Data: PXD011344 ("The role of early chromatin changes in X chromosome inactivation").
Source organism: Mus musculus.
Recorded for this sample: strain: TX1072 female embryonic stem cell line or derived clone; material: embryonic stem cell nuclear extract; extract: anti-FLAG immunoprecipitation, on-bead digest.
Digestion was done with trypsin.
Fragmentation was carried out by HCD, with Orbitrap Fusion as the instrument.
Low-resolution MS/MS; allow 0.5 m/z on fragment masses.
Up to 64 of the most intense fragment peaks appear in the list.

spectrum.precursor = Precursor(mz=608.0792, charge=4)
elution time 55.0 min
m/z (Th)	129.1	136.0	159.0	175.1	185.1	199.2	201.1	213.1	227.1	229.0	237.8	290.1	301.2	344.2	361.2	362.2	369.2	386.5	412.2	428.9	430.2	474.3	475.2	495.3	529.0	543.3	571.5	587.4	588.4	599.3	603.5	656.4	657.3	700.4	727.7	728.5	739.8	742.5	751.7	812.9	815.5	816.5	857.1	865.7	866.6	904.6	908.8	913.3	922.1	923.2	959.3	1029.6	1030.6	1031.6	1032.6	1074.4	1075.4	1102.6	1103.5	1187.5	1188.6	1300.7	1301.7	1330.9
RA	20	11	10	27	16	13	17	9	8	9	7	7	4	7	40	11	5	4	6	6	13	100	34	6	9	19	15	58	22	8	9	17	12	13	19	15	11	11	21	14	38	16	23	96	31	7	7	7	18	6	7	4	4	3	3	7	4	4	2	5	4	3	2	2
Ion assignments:
ion	m/z
y1	175.1
y2	290.1
y3	361.2
y4	474.3
y4^2	237.8
y5	587.4
y6	700.4
y7	815.5
b3	301.2
b4	430.2
b5	543.3
b6	656.4
b14^2	751.7
b16^2	865.7
b17^2	922.1
y3-NH3	344.2
b4-H2O	412.2
b14-H2O^2	742.5
y3 M+1	362.2
y4 M+1	475.2
y5 M+1	588.4
y7 M+1	816.5
Ranked matches:
  TAKEIIDNTSKENGIDIILADR (prob. 0.99)
PTMs: none | Molecular formula: C103H177N29O38 | Matched intensity: 61% | Backbone bonds with an ion: 12 of 21 | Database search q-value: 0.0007 | Source protein: Unconventional myosin-X (Myo10, F8VQB6) | Protein positions: 1269-1290 | Species: Mus musculus | Measured neutral mass: 2428.288 Da